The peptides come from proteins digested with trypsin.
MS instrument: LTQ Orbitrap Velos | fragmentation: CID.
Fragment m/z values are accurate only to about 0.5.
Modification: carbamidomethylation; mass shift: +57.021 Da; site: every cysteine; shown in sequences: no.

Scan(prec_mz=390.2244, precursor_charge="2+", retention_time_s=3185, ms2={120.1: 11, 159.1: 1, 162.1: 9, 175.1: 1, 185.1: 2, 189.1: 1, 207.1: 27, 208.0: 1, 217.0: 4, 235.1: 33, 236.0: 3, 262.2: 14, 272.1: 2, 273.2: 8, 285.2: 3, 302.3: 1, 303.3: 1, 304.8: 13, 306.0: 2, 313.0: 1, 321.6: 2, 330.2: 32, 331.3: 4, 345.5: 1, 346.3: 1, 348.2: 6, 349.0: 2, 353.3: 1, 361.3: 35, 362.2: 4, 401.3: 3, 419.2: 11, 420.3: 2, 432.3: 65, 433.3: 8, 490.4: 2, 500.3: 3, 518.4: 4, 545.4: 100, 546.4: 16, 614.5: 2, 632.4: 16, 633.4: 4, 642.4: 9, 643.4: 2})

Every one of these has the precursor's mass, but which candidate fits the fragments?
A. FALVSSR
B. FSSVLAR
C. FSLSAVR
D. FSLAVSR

D, FSLAVSR.

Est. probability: 99%
Peaks accounted for: y2 262.2, y3 361.3, y4 432.3, y5 545.4, y5(2+) 273.2, y6 632.4, b2 235.1, b3 348.2, b4 419.2, b5 518.4, y6-18 614.5, b2-18 217.0, b3-18 330.2, b4-18 401.3, b5-18 500.3, a2 207.1, y3 iso1 362.2, b4 iso1 420.3, y4 iso1 433.3, y5 iso1 546.4, y6 iso1 633.4